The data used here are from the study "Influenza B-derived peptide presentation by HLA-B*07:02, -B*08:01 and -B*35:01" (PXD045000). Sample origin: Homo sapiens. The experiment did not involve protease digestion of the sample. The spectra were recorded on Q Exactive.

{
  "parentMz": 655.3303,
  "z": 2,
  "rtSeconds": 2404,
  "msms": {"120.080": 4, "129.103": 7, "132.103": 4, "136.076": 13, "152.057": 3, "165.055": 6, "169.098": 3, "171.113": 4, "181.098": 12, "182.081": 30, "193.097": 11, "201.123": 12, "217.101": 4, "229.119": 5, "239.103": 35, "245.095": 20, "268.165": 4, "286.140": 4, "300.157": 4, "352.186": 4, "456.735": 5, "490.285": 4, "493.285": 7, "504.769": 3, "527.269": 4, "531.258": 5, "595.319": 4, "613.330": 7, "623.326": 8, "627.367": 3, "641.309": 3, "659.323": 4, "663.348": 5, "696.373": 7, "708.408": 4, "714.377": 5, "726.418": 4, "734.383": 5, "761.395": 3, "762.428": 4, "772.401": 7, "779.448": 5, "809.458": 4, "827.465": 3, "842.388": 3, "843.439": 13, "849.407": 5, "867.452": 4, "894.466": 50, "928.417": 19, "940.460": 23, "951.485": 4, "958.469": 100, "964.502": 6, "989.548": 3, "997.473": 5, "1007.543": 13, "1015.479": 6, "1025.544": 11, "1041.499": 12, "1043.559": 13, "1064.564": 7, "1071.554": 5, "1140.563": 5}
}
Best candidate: M[+15.9949]PTGKQLADIGY
How sure: very strong
Modifications: oxidation on M1; Precursor mass error: +5.8 ppm; Protein: Cytochrome c oxidase assembly protein COX14 (COX14, Q96I36); Location: 1-12; Taxon: Homo sapiens; Precursor neutral mass: 1308.646 Da; Order not shown by the fragments: M1-P2, G4-K5
Peaks accounted for: 958.469: b9 | 894.466: b9-CH4SO | 239.103: y2 | 182.081: y1 | 940.460: b9-H2O | 245.095: b2 | 843.439: b8 | 136.076: Imm-Y | 1043.559: a10 | 181.098: b2-CH4SO | 201.123: internal DI-CO | 623.326: p-CH4SO++ | 772.401: b7 | 964.502: y9 | 1071.554: b10 | 229.119: internal DI | 531.258: b5 | 659.323: b6 | 300.157: internal LAD | 171.113: internal IG | 527.269: b10-H2O++ | 595.319: b6-CH4SO | 352.186: y3 | 708.408: b7-CH4SO | 217.101: a2 | 286.140: internal DIG | 641.309: b6-H2O